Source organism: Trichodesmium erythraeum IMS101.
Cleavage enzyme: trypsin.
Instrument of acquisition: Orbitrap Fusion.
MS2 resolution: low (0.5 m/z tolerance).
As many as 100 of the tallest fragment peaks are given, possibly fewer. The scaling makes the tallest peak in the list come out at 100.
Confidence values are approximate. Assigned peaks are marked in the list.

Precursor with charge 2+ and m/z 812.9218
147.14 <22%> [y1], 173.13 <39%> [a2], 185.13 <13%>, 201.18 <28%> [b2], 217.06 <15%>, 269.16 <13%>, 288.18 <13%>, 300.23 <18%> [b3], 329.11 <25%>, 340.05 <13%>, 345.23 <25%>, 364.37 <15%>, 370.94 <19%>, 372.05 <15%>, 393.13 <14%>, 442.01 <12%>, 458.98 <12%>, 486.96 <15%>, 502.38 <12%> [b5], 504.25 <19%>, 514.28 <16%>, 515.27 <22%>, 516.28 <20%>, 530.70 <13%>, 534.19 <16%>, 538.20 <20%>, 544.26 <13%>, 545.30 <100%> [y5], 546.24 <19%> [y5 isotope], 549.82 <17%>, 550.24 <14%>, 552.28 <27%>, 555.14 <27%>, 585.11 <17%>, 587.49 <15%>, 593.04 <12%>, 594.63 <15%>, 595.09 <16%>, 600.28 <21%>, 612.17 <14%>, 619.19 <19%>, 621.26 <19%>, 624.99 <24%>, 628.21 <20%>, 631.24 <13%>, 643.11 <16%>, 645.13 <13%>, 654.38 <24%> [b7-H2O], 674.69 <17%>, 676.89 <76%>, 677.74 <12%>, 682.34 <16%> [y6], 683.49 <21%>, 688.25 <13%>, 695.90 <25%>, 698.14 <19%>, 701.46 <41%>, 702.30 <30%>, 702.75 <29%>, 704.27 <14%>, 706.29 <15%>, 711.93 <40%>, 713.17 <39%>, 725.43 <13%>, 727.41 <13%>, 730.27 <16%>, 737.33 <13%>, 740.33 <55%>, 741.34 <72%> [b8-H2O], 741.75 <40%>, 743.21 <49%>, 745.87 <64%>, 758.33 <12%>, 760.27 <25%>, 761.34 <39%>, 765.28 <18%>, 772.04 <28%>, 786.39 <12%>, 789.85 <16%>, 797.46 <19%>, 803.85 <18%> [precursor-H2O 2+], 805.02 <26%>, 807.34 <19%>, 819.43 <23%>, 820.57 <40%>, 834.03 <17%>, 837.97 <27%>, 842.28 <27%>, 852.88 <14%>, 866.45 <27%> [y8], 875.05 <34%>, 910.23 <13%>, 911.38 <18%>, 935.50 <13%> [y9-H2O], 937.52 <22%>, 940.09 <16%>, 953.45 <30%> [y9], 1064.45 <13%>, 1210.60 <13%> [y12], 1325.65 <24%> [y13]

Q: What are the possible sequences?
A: SLVDSGISPSHPAMVK, 0.99

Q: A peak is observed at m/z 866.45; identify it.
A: The ion at m/z 866.45 is y8, corresponding to the last 8 residues (PSHPAMVK), charge 1+.